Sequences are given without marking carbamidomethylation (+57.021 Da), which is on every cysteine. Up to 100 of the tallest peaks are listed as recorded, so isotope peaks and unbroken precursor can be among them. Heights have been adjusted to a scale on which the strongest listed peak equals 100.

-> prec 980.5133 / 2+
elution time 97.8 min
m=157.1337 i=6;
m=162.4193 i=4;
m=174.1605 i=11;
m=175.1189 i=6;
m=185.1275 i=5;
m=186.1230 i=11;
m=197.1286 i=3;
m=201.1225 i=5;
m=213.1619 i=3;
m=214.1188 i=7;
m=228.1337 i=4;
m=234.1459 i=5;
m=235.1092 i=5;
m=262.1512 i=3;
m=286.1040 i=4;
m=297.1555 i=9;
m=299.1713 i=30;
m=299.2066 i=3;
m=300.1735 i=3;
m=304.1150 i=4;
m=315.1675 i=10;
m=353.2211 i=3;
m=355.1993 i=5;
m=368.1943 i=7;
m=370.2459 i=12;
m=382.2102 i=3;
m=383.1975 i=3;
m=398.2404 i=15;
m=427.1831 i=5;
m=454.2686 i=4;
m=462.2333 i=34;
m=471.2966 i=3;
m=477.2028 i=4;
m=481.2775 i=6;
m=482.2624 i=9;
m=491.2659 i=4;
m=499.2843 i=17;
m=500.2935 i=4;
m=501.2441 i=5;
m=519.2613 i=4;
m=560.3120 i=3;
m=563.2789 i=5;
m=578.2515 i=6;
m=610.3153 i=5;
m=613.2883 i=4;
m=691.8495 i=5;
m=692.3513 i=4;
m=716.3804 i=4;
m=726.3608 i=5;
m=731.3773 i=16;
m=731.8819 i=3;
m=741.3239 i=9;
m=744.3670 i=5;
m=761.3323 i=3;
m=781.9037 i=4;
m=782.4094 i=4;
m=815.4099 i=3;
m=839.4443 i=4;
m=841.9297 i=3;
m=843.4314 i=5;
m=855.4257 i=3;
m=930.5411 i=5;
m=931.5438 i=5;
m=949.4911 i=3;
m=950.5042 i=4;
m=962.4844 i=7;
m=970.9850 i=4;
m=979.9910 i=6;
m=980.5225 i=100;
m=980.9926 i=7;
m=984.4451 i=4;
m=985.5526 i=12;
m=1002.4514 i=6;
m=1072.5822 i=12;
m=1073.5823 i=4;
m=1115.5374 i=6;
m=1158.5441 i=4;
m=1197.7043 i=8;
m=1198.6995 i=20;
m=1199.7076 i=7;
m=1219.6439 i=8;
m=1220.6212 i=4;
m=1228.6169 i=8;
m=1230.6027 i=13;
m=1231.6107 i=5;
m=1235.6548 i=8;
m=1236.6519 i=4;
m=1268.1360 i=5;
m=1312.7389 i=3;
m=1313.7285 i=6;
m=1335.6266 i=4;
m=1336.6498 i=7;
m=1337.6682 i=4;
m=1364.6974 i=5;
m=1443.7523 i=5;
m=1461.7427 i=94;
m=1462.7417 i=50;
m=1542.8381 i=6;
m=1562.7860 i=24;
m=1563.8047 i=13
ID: ALNVTPEYSPEAEVLLSK (prob. 99%)
Elemental formula: C88H142N20O30; Calculated monoisotopic mass: 1959.0201 Da; Backbone bonds with an ion: 9 of 17; Residues the ladder does not order: A1-L2, P10-L16, S17-K18
Identified fragments:
ion	m/z
a2	157.1337
b2	185.1275
y2	234.1459
NVT-H2O internal	297.1555
b3	299.1713
b3 isotope	300.1735
NVT internal	315.1675
a4	370.2459
b4	398.2404
PEAE internal	427.1831
b5-H2O	481.2775
b5-NH3	482.2624
b5	499.2843
y13 2+	731.3773
y13 2+ isotope	731.8819
y14 2+	781.9037
y14 2+ isotope	782.4094
precursor 2+	980.5225
y9	985.5526
y10	1072.5822
y10 isotope	1073.5823
y11	1235.6548
y11 isotope	1236.6519
y12	1364.6974
y13-H2O	1443.7523
y13	1461.7427
y13 isotope	1462.7417
y14	1562.7860

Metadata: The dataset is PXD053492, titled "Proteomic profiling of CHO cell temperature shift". Source organism: Cricetulus griseus. Sample details: strain: CHO-K1 (monoclonal antibody producing); material: cells; medium: SFM-II; treatment: temperature shift to 31 °C. Digested with trypsin. Run on Orbitrap Eclipse, fragmented with HCD.